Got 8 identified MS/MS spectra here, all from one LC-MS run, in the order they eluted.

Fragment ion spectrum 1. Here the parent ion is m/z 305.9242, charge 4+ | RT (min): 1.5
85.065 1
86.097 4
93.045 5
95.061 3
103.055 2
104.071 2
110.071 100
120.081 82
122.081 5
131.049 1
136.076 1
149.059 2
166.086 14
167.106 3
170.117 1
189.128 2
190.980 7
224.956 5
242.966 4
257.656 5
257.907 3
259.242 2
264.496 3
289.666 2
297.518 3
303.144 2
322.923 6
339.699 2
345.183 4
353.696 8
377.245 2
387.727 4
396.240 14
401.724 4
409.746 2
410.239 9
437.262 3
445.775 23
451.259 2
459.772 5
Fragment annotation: 110.07 = imm(H); 120.08 = imm(F); 166.09 = y1; 410.24 = b6++; 353.70 = b5++; 459.77 = b7++; 86.10 = imm(L/I); 345.18 = b5-NH3++; 401.72 = b6-NH3++; 289.67 = b4++; 303.14 = y2; 451.26 = b7-NH3++
Best hit: HQRRQLVHF
Conf.: confident, 98%
Alternatives: n/a

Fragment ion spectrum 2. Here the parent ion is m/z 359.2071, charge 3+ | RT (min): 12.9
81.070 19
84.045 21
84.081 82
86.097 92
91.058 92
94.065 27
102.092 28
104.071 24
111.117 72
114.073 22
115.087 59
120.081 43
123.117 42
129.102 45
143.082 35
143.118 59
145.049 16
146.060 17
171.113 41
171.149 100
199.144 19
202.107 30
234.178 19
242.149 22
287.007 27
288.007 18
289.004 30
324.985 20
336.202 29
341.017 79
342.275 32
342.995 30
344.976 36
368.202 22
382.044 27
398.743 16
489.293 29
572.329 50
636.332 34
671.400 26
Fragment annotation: 171.15 = a2; 84.08 = imm(K-NH3); 572.33 = y4-CH4SO; 129.10 = y1-H2O; 636.33 = y4; 489.29 = y3; 336.20 = y5-CH4SO++; 671.40 = y5-CH4SO; 368.20 = y5++; 199.14 = b2
Best hit: VVAAVM[+15.9949]WRK
Conf.: fairly confident, 90%
Alternatives: n/a

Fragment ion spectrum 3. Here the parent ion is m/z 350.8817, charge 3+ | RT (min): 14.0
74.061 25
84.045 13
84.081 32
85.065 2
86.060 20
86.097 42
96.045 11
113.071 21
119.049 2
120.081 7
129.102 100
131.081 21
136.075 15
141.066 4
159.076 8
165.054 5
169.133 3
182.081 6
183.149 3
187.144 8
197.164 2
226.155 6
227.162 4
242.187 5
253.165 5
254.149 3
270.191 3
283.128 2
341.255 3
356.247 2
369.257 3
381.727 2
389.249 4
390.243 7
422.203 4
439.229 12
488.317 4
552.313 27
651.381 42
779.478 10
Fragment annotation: 651.38 = y5; 86.10 = imm(L/I); 84.08 = imm(K-NH3); 552.31 = y4; 74.06 = imm(T); 131.08 = a2; 136.08 = imm(Y); 439.23 = y3; 779.48 = y6; 159.08 = b2; 390.24 = y6++; 182.08 = y1; 242.19 = int(LK); 141.07 = b2-H2O; 422.20 = y3-NH3; 270.19 = int(LR); 341.26 = int(LKV); 369.26 = int(VLR); 254.15 = b3-H2O; 381.73 = y6-NH3++; 283.13 = y2
Best hit: GTLKVLRTY
Conf.: confident, 99%
Alternatives: n/a

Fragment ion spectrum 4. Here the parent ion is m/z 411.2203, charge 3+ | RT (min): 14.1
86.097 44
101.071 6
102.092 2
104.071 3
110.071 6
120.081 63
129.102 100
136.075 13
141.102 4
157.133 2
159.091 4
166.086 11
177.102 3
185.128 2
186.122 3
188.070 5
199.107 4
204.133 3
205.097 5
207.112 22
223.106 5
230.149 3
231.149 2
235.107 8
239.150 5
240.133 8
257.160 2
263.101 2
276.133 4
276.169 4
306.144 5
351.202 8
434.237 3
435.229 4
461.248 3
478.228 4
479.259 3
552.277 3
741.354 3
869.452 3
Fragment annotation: 120.08 = imm(F); 166.09 = y1; 240.13 = y4++; 351.20 = y3; 101.07 = imm(Q); 223.11 = y2; 205.10 = y2-H2O; 478.23 = int(SFKD); 435.23 = y7++; 199.11 = b2-NH3; 869.45 = y7; 741.35 = y6; 479.26 = y4; 552.28 = y9++; 461.25 = y4-H2O
Best hit: KSFKDFQKGF
Conf.: confident, 99%
Alternatives: n/a

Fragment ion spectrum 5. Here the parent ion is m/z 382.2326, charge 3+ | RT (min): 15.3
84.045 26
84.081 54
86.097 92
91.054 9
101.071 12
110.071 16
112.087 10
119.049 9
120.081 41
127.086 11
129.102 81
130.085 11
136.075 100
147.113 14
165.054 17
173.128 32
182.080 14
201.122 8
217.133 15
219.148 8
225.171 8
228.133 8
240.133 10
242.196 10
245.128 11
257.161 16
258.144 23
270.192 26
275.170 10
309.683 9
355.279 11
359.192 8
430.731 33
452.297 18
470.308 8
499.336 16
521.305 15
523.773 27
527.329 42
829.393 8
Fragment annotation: 86.10 = imm(L/I); 129.10 = y1-H2O; 84.08 = imm(K-NH3); 527.33 = b5; 120.08 = imm(F); 270.19 = b2; 84.05 = imm(Q-NH3); 258.14 = y2-NH3; 452.30 = b4-H2O; 499.34 = a5; 257.16 = y2-H2O; 521.31 = y4; 147.11 = y1; 101.07 = imm(Q); 130.09 = y1-NH3; 355.28 = a3; 127.09 = b2-NH3++; 275.17 = y2; 112.09 = imm(R-NH3); 242.20 = a2; 309.68 = y5++; 470.31 = b4
Best hit: RILSGPFVQK
Conf.: confident, 99%
Alternatives: n/a

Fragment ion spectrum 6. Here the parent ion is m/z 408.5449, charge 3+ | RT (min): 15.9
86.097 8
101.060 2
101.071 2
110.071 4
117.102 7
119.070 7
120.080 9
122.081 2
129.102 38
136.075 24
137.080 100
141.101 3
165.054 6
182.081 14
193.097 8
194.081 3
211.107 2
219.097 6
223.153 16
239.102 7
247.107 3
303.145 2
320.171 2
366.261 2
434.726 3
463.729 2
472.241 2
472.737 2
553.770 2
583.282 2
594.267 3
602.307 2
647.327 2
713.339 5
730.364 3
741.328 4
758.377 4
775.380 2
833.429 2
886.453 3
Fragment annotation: 136.08 = imm(Y); 182.08 = y1; 120.08 = imm(F); 239.10 = y2; 101.07 = imm(Q); 211.11 = b2-NH3; 833.43 = y6
Best hit: VQYRYFKGY
Conf.: fairly confident, 90%
Alternatives: n/a

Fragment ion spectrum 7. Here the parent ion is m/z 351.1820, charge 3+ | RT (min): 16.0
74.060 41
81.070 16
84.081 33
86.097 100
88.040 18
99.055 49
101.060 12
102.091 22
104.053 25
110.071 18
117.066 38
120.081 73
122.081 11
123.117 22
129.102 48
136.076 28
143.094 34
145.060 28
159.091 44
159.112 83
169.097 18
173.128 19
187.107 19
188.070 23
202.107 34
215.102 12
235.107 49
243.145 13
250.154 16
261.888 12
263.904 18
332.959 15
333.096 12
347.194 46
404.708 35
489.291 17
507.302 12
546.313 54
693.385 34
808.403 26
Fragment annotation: 120.08 = imm(F); 546.31 = y4; 347.19 = y5++; 159.09 = imm(W); 117.07 = a2; 404.71 = y6++; 693.39 = y5; 84.08 = imm(K-NH3); 145.06 = b2; 808.40 = y6; 88.04 = imm(D); 489.29 = y3
Best hit: GSVDFGRKW
Conf.: confident, 99%
Alternatives: n/a

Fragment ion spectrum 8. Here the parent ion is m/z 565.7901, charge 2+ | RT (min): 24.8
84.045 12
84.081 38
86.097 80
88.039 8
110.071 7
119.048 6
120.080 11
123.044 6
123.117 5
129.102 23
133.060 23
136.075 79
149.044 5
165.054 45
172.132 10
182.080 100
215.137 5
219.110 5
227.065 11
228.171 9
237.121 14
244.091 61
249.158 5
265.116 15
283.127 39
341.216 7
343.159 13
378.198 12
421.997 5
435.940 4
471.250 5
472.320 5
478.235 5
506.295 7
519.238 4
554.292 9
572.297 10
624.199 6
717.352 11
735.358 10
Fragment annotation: 182.08 = y1; 86.10 = imm(L/I); 136.08 = imm(Y); 244.09 = b2; 283.13 = y2; 84.08 = imm(K-NH3); 265.12 = y2-H2O; 343.16 = b3; 84.05 = imm(Q-NH3); 378.20 = y3-H2O; 717.35 = b6-H2O; 227.07 = b2-NH3; 735.36 = b6; 572.30 = b5; 554.29 = b5-H2O; 228.17 = int(VK); 88.04 = a1; 506.30 = int(KTYI); 471.25 = b4; 215.14 = int(IT)
Best hit: DQVKTYITY
Conf.: confident, 99%
Alternatives: n/a

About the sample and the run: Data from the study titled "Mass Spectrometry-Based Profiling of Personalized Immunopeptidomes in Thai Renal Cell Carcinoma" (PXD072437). The sample analysed here came from Homo sapiens. Sample conditions: material: kidney tumour tissue; clinical group: renal cell carcinoma; extract: HLA class I immunopeptides (W6/32 immunoprecipitation); fraction: 2. These peptides were analyzed without prior protease digestion. Data acquired on Q Exactive HF.